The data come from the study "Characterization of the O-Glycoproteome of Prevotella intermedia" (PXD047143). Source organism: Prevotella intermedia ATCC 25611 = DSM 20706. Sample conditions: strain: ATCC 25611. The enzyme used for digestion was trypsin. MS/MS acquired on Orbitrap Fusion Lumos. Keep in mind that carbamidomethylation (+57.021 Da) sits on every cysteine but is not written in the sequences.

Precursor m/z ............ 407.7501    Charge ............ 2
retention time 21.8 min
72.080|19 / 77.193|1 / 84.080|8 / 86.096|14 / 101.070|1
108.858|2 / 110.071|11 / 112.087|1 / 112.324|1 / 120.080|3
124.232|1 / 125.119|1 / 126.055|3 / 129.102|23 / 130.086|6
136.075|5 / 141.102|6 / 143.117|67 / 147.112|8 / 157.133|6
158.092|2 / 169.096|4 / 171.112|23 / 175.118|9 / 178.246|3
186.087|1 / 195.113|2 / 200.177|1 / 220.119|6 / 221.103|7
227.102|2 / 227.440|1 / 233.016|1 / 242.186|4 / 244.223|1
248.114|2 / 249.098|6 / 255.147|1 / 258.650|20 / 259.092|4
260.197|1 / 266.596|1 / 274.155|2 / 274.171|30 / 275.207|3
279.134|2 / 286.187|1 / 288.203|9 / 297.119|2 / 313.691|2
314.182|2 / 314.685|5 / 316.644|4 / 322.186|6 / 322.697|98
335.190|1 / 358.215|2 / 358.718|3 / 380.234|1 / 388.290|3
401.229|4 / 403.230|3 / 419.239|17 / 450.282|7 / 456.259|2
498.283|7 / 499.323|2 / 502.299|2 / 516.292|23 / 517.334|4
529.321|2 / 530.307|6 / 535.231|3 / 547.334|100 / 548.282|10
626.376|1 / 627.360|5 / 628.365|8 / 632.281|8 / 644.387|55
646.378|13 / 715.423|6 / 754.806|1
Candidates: {"VAPPFRK": "secure"}
Modifications: none; Bonds covered: 5 of 6; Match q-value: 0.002; Observed mass: 813.486 Da; Residues whose order the peaks leave open: F5-R6
Identified fragments:
147.11  y1
450.28  y3
547.33  y4
274.17  y4^2
644.39  y5
322.70  y5^2
715.42  y6
358.22  y6^2
171.11  b2
129.10  y1-H2O
130.09  y1-NH3
286.19  y2-NH3
529.32  y4-H2O
530.31  y4-NH3
627.36  y5-NH3
314.18  y5-NH3^2
143.12  a2
141.10  int. AP-CO
169.10  int. AP
195.11  int. PP
401.23  int. PFR
498.28  int. PPFR
72.08  imm. V
84.08  imm. K-NH3
112.09  imm. R-NH3
120.08  imm. F